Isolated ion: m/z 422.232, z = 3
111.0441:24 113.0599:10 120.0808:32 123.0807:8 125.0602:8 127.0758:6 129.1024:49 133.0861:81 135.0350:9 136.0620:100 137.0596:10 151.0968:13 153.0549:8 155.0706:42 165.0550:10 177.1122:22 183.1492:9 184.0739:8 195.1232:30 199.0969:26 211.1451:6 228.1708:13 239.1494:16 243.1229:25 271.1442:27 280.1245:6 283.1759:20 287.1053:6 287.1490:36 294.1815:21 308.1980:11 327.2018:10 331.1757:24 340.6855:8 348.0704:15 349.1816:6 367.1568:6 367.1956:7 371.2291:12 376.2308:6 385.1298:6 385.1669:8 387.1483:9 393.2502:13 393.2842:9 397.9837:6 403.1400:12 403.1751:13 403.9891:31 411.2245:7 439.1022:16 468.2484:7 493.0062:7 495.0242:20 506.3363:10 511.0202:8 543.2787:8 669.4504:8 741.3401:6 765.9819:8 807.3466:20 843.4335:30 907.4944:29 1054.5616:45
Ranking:
#1 KEIDGSEIVKF (strong)
Mods: none
Molecular formula: C57H93N13O19
Calculated monoisotopic mass: 1263.6711 Da
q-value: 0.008
From protein: Dedicator of cytokinesis protein 4 (DOCK4, Q8N1I0)
Location: 605-615
Neutral mass: 1263.674 Da
Order not shown by the fragments: K1-I3, D4-G5, S6-E7, K10-F11
Matched peaks: 120.0808: Imm-F, 177.1122: b3-H2O 2+, 294.1815: y2, 371.2291: b3, 393.2502: y3, 468.2484: b4-H2O, 506.3363: y4, 543.2787: b5, 741.3401: b7-H2O

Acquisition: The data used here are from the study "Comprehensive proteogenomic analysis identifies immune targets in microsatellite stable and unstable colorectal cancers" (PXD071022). The sample originates from Homo sapiens. HLA class I immunopeptidomics of primary colorectal tumours was combined with matched RNA-seq. The aim was to find tumour-associated and aberrantly expressed tumour-specific antigens, and to test whether microsatellite-stable tumours are antigen poor compared with microsatellite-unstable ones. Each tumour gave one immunoprecipitation, injected twice. Sample conditions: material: primary tumor tissue (colon); clinical group: colorectal signet ring cell carcinoma; extract: HLA class I peptides (W6/32 immunoprecipitation). No protease digestion was performed before the peptides were measured. Instrument of acquisition: Orbitrap Ascend.